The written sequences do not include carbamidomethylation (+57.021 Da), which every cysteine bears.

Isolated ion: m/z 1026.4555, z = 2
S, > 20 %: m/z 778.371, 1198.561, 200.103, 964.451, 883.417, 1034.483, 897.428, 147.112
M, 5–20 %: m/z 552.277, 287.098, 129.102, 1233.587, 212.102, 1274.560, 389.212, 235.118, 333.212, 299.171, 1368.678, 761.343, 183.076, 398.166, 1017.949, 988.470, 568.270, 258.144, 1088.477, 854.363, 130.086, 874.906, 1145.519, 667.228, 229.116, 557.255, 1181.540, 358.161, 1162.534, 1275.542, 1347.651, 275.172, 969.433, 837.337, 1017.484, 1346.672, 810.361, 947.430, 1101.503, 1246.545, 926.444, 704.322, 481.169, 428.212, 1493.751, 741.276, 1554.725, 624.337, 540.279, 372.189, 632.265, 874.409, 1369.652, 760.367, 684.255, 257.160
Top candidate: N(+0.98)GNPNGEGLPHWPEYNQK [0.55]; else NGN(+0.98)PNGEGLPHWPEYNQK [0.35]
Localization is not certain.
Protein: Liver carboxylesterase 1 (CES1, P23141) | Protein's organism: Homo sapiens
Annotated peaks, taking the likeliest candidate: 147.11 is y1 | 275.17 is y2 | 389.21 is y3 | 552.28 is y4 | 778.37 is y6 | 964.45 is y7 | 1101.50 is y8 | 1198.56 is y9 | 1368.68 is y11 | 1554.73 is y13 | 883.42 is y15 2+ | 287.10 is b3 | 684.26 is b7 | 741.28 is b8 | 854.36 is b9 | 1088.48 is b11 | 1274.56 is b12 | 129.10 is y1-H2O | 130.09 is y1-NH3 | 257.16 is y2-H2O | 258.14 is y2-NH3 | 372.19 is y3-NH3 | 760.37 is y6-H2O | 761.34 is y6-NH3 | 947.43 is y7-NH3 | 1181.54 is y9-NH3 | 874.41 is y15-H2O 2+ | 874.91 is y15-NH3 2+ | 481.17 is b5-NH3 | 667.23 is b7-NH3 | 837.34 is b9-NH3 | 1017.95 is p-NH3 2+ | 212.10 is internal-NP | 235.12 is internal-PH | 398.17 is internal-PNGE | 568.27 is internal-PNGEGL | 632.27 is internal-PEYNQ | 810.36 is internal-PHWPEY

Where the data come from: In terms of species, the sample is from Homo sapiens. Experimental condition: run type: fraction series; strain: MHCC97H; material: cells; health: hepatocellular carcinoma; method: Q Exactive, data-dependent LC-MS/MS. Fragmentation was done with HCD.